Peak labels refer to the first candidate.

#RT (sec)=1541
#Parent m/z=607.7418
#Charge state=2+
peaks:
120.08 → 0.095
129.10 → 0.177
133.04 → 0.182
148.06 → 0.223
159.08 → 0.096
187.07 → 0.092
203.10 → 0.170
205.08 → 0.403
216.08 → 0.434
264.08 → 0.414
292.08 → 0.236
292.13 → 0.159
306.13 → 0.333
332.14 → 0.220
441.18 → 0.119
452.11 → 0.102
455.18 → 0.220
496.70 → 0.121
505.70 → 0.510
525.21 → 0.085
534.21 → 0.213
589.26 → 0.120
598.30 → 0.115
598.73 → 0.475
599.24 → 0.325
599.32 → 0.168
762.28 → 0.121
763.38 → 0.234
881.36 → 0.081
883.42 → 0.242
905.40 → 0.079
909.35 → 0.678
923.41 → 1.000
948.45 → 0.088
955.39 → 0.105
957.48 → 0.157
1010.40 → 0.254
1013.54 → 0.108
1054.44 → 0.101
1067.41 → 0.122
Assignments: 923.41 [y8] | 909.35 [b7] | 505.70 [b8++] | 598.73 [precursor-H2O++] | 264.08 [a2] | 205.08 [y2] | 306.13 [y3] | 1010.40 [b8] | 292.08 [b2] | 763.38 [y7] | 148.06 [y1] | 455.18 [b7++] | 534.21 [b9++] | 133.04 [a1] | 1067.41 [b9] | 496.70 [b8-H2O++] | 762.28 [b6] | 589.26 [y6-H2O] | 452.11 [b3] | 1054.44 [y9] | 159.08 [internal-TG] | 120.08 [F immonium] | 187.07 [y2-H2O] | 525.21 [b9-H2O++] | 881.36 [a7]
Interpretation: C[Carbamidomethyl]MC[Carbamidomethyl]RPGFTGE
Estimated confidence: almost certain
Bonds covered: 7 of 9

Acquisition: Sample details: run type: standard. The peptide ions were fragmented by HCD. The peptides are synthetic standards.